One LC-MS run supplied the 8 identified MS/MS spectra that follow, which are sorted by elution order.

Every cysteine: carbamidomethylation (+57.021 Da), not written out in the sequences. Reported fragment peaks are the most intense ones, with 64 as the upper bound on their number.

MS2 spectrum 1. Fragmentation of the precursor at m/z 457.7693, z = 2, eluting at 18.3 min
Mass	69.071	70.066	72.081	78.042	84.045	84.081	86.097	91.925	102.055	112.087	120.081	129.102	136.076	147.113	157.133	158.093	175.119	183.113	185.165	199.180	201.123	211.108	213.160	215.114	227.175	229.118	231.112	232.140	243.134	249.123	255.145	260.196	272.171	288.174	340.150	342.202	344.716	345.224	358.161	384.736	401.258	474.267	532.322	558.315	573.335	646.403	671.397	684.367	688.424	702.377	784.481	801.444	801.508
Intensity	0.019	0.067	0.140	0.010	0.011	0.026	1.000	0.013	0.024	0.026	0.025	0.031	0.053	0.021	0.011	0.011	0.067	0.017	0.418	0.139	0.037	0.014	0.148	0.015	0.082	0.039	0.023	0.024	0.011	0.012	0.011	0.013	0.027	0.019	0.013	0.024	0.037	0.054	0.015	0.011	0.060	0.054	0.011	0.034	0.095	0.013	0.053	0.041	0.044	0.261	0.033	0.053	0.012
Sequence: IVEVELGR 99%
Assigned peaks: imm V 72.081, imm E-H2O 84.045, imm L/I 86.097, imm E 102.055, imm R-NH3 112.087, y1-NH3 158.093, y1 175.119, a2 185.165, int. VE-CO 201.123, int. VE-H2O 211.108, b2 213.160, y2-NH3 215.114, int. VE 229.118, y2 232.140, int. EL 243.134, int. EVE-H2O 340.150, b3 342.202, y3 345.224, int. EVE 358.161, y4 474.267, y5 573.335, y6-H2O 684.367, y6 702.377, y7 801.444

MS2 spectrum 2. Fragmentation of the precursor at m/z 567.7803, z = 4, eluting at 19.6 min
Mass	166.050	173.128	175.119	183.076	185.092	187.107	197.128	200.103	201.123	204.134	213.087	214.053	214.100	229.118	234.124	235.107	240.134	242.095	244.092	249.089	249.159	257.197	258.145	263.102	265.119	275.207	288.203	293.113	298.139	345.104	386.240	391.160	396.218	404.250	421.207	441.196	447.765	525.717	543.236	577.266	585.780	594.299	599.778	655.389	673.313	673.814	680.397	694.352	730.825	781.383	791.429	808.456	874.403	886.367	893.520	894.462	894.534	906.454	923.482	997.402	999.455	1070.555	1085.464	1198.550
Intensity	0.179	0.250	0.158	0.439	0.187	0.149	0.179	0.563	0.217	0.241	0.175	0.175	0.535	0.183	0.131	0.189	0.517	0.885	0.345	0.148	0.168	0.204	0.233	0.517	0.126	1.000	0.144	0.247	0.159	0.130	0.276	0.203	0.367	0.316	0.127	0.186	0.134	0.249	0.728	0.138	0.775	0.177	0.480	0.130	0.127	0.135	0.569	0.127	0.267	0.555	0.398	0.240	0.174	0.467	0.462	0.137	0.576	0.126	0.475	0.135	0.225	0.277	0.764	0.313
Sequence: AQKEHFDDGGIFDQIYEKK 99%
Assigned peaks: b2-NH3 183.076, b2 200.103, int. FD-CO 235.107, int. KE-H2O 240.134, int. DQ 244.092, y2-H2O 257.197, int. KE 258.145, int. FD 263.102, int. YE-CO 265.119, y2 275.207, int. YE 293.113, int. DDGG 345.104, y3-H2O 386.240, int. FDQ 391.160, y6-NH3(2+) 396.218, y3 404.250, int. YEK 421.207, b10(2+) 543.236, b5 594.299, b11(2+) 599.778, b12(2+) 673.313, b12(2+)+i 673.814, y5 680.397, b13(2+) 730.825, y6-NH3 791.429, y6 808.456, y7-NH3 906.454, y7 923.482, y8 1070.555, b10 1085.464, b11 1198.550

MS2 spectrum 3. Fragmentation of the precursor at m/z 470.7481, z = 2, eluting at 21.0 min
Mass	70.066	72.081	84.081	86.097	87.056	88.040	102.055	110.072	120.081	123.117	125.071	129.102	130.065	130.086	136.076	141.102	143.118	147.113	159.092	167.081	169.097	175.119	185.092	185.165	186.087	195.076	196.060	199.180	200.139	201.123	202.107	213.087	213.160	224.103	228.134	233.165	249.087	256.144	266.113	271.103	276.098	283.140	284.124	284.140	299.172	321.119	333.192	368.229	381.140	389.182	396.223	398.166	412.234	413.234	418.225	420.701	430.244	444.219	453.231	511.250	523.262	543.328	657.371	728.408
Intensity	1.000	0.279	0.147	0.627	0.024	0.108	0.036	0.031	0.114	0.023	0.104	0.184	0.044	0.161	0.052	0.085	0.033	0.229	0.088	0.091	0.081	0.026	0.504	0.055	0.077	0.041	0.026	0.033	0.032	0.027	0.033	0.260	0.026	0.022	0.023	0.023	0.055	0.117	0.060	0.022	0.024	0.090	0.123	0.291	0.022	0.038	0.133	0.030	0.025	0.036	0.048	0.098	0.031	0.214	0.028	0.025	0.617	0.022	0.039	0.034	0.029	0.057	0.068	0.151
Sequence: DPANIPWK 99%
Assigned peaks: imm P 70.066, imm K-NH3 84.081, imm L/I 86.097, imm N 87.056, a1 88.040, y1-H2O 129.102, y1-NH3 130.086, int. PA-CO 141.102, y1 147.113, imm W 159.092, int. PA 169.097, a2 185.092, int. AN 186.087, b2-H2O 195.076, int. NI-CO 200.139, b2 213.087, int. NI 228.134, int. PW-CO 256.144, b3-H2O 266.113, int. PAN 283.140, b3 284.124, int. PW 284.140, int. ANI 299.172, y2 333.192, b4-NH3 381.140, int. PANI 396.223, b4 398.166, y3-H2O 412.234, y7(2+) 413.234, y3 430.244, b5 511.250, y4 543.328, y5 657.371, y6 728.408

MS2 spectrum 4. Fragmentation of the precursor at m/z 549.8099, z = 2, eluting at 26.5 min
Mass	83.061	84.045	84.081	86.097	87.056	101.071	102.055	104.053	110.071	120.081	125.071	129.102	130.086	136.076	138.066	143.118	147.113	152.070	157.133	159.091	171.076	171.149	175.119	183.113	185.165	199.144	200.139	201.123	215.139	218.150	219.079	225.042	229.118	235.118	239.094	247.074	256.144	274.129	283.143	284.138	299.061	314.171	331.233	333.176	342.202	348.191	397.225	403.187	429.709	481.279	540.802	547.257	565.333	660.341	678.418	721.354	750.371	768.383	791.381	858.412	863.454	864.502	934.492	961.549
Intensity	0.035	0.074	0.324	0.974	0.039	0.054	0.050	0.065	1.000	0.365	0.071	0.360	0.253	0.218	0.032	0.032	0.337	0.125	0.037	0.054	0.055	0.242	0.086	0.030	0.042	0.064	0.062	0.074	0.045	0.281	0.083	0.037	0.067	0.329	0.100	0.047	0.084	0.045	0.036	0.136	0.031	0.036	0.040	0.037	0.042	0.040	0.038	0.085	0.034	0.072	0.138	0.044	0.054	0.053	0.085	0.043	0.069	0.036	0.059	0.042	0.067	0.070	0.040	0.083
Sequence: HPWISFLAK 99%
Assigned peaks: imm K-NH3 84.081, imm L/I 86.097, imm H 110.071, imm F 120.081, y1-H2O 129.102, y1-NH3 130.086, y1 147.113, imm W 159.091, y2-H2O 200.139, y2-NH3 201.123, y2 218.150, b2 235.118, int. PW-CO 256.144, int. PW 284.138, y3 331.233, int. ISF 348.191, int. PWI 397.225, b3-H2O 403.187, y8(2+) 481.279, precursor-H2O(2+) 540.802, y5 565.333, y6 678.418, b6-H2O 750.371, b6 768.383, b7-H2O 863.454, y7 864.502, b8-H2O 934.492, y8 961.549

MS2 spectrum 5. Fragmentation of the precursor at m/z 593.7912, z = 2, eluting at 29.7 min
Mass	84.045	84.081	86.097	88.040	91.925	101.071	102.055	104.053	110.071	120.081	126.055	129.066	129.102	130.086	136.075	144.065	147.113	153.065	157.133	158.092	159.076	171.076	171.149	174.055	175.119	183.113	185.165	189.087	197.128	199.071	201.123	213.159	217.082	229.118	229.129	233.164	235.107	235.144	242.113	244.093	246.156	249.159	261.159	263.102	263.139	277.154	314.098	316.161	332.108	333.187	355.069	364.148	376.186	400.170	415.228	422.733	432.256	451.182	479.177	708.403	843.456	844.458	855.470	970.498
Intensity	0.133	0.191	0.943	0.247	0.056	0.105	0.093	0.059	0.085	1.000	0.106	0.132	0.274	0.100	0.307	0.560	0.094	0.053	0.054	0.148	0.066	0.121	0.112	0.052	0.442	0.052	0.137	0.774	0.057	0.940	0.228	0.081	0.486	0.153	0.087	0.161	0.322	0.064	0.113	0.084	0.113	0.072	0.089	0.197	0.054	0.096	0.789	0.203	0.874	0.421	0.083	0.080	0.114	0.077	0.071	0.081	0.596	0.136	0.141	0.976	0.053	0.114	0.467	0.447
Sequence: DTDFLYVSAR 99%
Assigned peaks: imm L/I 86.097, a1 88.040, imm F 120.081, imm Y 136.075, y1-NH3 158.092, int. SA 159.076, y1 175.119, a2 189.087, b2-H2O 199.071, b2 217.082, y2-NH3 229.129, int. FL-CO 233.164, int. DF-CO 235.107, int. YV-CO 235.144, y2 246.156, int. LY-CO 249.159, int. FL 261.159, int. DF 263.102, int. YV 263.139, int. LY 277.154, b3-H2O 314.098, y3-NH3 316.161, b3 332.108, y3 333.187, int. TDF 364.148, int. DFL 376.186, y4-NH3 415.228, y4 432.256, a4 451.182, b4 479.177, y6 708.403, y7 855.470, y8 970.498

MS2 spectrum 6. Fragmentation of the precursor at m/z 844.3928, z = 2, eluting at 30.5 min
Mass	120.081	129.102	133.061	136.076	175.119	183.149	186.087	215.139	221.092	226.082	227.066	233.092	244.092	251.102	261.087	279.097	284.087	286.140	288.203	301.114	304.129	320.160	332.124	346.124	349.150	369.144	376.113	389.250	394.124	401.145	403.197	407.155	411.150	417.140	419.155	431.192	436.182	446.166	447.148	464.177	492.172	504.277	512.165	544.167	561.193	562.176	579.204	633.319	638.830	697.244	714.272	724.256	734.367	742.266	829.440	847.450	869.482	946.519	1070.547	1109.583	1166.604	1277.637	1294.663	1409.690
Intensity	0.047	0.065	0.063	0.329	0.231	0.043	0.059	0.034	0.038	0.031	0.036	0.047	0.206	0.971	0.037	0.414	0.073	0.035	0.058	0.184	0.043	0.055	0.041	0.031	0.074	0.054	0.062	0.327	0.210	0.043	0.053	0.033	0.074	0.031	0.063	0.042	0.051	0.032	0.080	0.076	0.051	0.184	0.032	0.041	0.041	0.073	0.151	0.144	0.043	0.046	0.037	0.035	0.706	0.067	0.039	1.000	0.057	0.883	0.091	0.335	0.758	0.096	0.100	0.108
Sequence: DYDQGYVITEDTIR 99%
Assigned peaks: imm Y 136.076, y1 175.119, int. QG 186.087, int. IT 215.139, int. GY 221.092, int. DQ 244.092, a2 251.102, b2-H2O 261.087, b2 279.097, y2 288.203, int. DQG 301.114, int. GYV 320.160, int. TED 346.124, int. QGY 349.150, b3-H2O 376.113, y3 389.250, b3 394.124, int. YDQ 407.155, int. YDQG 464.177, y4 504.277, b5-H2O 561.193, b5-NH3 562.176, b5 579.204, y5 633.319, y11-H2O(2+) 638.830, a6 714.272, b6-H2O 724.256, y6 734.367, b6 742.266, y7-H2O 829.440, y7 847.450, y8 946.519, y9 1109.583, y10 1166.604, y11-NH3 1277.637, y11 1294.663, y12 1409.690

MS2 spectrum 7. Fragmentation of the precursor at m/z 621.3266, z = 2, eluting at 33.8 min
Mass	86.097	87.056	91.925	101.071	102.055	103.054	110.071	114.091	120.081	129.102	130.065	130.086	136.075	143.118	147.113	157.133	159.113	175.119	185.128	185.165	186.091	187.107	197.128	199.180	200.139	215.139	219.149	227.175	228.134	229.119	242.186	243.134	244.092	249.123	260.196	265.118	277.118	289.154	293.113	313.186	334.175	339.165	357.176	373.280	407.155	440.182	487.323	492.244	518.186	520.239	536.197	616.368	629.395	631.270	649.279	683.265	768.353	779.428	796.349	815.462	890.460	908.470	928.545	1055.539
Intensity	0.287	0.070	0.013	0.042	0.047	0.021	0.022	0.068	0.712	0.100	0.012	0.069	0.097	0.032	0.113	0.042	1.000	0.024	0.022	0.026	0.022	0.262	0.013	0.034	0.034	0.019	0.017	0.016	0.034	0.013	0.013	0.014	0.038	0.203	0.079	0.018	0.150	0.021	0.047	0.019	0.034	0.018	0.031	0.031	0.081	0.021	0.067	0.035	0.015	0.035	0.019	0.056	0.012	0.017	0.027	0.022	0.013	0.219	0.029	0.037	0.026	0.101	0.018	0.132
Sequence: SVFEYENILK 99%
Assigned peaks: imm L/I 86.097, imm N 87.056, imm E 102.055, imm F 120.081, y1-H2O 129.102, y1-NH3 130.086, imm Y 136.075, y1 147.113, a2 159.113, b2 187.107, int. IL-CO 199.180, int. NI-CO 200.139, int. IL 227.175, int. NI 228.134, y2-H2O 242.186, int. EN 244.092, int. FE-CO 249.123, y2 260.196, int. EY-CO 265.118, int. FE 277.118, int. EY 293.113, b3 334.175, int. ENI-H2O 339.165, int. ENI 357.176, y3 373.280, int. YEN 407.155, int. FEY 440.182, y4 487.323, int. YENI 520.239, int. EYEN 536.197, y5 616.368, y6 779.428, y7-H2O 890.460, y7 908.470, y8 1055.539

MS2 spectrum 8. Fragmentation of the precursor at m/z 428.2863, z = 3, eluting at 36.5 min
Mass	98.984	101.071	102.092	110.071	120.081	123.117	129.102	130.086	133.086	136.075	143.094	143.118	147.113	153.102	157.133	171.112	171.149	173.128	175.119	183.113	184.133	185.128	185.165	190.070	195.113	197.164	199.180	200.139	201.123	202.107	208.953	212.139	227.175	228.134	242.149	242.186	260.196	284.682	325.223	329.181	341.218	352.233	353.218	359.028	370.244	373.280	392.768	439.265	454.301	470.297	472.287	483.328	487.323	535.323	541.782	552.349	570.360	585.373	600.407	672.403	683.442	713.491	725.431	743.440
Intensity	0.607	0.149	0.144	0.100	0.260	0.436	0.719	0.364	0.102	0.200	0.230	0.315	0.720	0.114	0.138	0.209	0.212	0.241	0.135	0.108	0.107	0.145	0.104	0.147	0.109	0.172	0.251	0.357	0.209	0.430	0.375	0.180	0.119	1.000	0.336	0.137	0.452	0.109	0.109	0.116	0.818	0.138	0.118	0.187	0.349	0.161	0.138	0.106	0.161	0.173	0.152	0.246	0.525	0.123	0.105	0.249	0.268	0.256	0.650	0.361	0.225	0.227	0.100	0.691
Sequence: KIQLSLLNLIK 99%
Assigned peaks: imm Q 101.071, y1-H2O 129.102, y1-NH3 130.086, y1 147.113, b2 242.186, y2 260.196, int. QLS 329.181, int. LLN 341.218, b3-H2O 352.233, b3-NH3 353.218, b3 370.244, y3 373.280, int. LLNL 454.301, y4-NH3 470.297, b4 483.328, y4 487.323, b5-H2O 552.349, b5 570.360, y5 600.407, b6 683.442, y6 713.491

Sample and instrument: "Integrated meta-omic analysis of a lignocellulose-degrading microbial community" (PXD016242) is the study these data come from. A cellulose-degrading, methane-producing microbial consortium (SEM1b) enriched from a biogas reactor was grown on spruce cellulose and sampled over its life cycle at eight time points in triplicate flasks. Metaproteomics, with metatranscriptomics and metabolomics, was used to estimate absolute protein and RNA levels and protein-to-RNA ratios per population over time. Sample details: organism: SEM1b microbial consortium (Ruminiclostridium thermocellum, Coprothermobacter proteolyticus, Methanothermobacter thermautotrophicus and others); material: cells from culture; medium: spruce cellulose medium; time: 13 h. enzyme=trypsin. The spectra come from Q Exactive, and fragmentation was by HCD.